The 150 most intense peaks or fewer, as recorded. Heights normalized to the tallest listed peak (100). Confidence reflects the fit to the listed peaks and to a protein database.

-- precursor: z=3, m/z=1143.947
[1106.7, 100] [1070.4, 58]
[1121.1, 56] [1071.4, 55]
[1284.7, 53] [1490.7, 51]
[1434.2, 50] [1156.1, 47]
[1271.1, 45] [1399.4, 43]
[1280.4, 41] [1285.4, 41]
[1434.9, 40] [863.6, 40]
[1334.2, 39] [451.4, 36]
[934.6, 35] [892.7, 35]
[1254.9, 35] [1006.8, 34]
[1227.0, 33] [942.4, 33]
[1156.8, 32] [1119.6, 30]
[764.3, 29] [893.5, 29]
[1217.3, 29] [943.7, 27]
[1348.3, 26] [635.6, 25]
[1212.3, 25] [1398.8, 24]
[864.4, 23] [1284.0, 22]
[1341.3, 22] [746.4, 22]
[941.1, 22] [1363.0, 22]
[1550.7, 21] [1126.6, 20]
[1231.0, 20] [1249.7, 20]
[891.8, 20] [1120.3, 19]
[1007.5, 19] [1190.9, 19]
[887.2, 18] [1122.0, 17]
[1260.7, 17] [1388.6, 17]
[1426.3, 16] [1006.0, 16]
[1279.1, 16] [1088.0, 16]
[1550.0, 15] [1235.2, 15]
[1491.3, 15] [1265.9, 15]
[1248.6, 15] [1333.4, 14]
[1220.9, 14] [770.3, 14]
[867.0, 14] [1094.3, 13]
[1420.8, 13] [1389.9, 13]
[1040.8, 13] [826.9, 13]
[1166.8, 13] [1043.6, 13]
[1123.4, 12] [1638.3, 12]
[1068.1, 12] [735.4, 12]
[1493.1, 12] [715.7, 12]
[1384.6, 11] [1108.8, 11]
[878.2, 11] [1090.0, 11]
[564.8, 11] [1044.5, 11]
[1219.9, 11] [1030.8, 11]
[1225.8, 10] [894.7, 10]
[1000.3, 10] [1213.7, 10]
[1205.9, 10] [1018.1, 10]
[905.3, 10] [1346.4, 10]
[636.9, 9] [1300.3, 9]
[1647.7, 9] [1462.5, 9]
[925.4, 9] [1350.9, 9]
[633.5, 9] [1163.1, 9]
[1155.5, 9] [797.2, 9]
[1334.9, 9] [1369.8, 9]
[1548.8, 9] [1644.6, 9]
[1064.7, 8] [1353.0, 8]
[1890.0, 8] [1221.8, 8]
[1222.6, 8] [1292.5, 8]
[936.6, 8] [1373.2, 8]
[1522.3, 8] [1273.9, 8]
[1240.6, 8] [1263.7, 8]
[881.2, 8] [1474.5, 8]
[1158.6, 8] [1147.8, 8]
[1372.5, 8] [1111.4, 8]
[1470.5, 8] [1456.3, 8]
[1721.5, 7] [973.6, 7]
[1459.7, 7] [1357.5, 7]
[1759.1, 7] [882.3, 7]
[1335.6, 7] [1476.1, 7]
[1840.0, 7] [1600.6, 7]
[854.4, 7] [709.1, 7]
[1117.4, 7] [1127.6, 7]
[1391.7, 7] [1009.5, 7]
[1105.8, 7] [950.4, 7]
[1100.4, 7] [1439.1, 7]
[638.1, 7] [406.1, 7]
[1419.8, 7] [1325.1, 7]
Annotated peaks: 451.4 = y1; 633.5 = b3; 635.6 = y3; 863.6 = y5; 934.6 = y6; 1070.4 = b15^2+; 1219.9 = y8; 1248.6 = b18^2+; 1273.9 = y9-17; 1369.8 = b9; 1399.4 = y21^2+; 1419.8 = y10; 1490.7 = b23^2+; 1548.8 = y11
Proposed peptide: [+304.2071]-NVDFLIAEYFEHVEEAVWAVEALK[+304.2071], near certain, 99%
Modifications: a TMTpro tag on the N-terminus and a TMTpro tag on K24; Calculated mass: 3428.8153 Da; Matched intensity: 14%; Protein match: Betaine--homocysteine S-methyltransferase 1 (Bhmt, O35490); Protein's organism: Mus musculus

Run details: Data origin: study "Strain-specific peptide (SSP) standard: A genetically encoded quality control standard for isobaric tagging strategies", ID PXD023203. Taxonomy: Mus musculus. Conditions of this sample: material: liver; mixed channels: liver from 8 mouse strains (129S1/SvImJ, A/J, C57BL/6J, CAST/EiJ, NOD/ShiLtJ, NZO/HlLtJ, PWK/PhJ, WSB/EiJ). Enzymatic digestion was performed using trypsin. The fragmentation method was CID, and the measurements were made on Orbitrap Eclipse. MS2 resolution: low (0.5 m/z tolerance).